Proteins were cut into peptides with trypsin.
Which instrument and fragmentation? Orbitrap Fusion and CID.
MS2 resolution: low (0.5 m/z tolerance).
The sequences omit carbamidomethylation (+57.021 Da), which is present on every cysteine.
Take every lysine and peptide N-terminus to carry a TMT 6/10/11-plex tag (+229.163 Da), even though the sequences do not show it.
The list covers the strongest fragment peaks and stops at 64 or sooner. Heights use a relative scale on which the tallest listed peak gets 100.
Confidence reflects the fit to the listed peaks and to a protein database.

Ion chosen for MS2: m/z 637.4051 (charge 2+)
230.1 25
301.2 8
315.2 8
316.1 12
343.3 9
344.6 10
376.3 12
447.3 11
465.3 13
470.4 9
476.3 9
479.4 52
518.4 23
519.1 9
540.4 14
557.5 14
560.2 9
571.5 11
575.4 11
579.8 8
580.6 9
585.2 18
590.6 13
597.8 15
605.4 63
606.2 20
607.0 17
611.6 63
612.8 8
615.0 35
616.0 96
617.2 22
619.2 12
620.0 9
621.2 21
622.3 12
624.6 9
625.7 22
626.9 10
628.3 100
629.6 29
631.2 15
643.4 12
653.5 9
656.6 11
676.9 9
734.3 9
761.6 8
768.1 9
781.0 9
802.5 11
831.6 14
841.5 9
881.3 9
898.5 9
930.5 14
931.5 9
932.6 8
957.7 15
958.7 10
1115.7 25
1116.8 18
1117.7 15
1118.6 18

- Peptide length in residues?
  The peptide is 7 residues long.

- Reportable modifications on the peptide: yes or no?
  Negative.

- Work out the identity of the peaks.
  y1 = 376.3, y2 = 447.3, y3 = 518.4, p-H2O^2 = 628.3, b3 = 643.4, b6 = 898.5

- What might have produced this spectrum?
  YLHLAAK [95%]

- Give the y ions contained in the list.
  y1, y2 and y3.

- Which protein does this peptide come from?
  ATP-dependent RNA helicase DHX29 (DHX29, Q7Z478), residues 264 to 270.

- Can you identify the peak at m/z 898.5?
  The ion b6 accounts for m/z 898.5: the first 6 residues (YLHLAA), charge 1+.